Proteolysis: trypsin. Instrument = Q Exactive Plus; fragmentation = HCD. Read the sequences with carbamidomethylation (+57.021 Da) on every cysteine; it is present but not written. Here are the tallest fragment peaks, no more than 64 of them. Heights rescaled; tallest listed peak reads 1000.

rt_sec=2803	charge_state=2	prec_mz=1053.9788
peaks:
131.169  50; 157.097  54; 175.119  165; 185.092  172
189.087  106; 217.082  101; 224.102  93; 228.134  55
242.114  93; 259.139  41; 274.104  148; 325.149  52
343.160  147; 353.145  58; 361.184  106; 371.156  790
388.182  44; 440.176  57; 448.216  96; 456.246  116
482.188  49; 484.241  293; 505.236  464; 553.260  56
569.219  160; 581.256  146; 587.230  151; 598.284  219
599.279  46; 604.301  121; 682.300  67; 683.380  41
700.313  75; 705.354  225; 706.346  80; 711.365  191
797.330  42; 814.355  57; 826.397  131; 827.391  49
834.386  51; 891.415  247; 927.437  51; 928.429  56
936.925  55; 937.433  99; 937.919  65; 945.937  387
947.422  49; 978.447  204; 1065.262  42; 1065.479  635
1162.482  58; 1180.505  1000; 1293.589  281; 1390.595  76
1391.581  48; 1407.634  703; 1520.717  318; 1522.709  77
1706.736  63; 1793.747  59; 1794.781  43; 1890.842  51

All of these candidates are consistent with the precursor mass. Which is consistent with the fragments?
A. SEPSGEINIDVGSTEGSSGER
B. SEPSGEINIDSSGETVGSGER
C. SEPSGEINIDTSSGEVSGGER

Candidate B. Matched fragment ions of the b and y series: 15 for A, 20 for B and 16 for C.

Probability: 0.98
Assigned peaks:
1180.51: y12
371.16: int(EPSG)
1407.63: y14
1065.48: y11
505.24: y5
945.94: y19++
1520.72: y15
484.24: int(PSGEI)
1293.59: y13
891.42: y9
705.35: y7
598.28: int(PSGEIN)
978.45: y10
185.09: int(PS)
175.12: y1
569.22: b6-H2O
587.23: b6
274.10: int(SGE)
343.16: int(NID)
604.30: y6
456.25: int(INID)
361.18: y3
189.09: a2
217.08: b2
937.43: y19-H2O++ isotope
448.22: y4
224.10: int(PSG-H2O)
242.11: int(PSG)
1390.60: y14-NH3
700.31: b7
682.30: b7-H2O
440.18: b5-H2O
814.36: b8
228.13: int(IN)
936.93: y19-H2O++
157.10: int(VG)
927.44: b9
834.39: y8
797.33: b8-NH3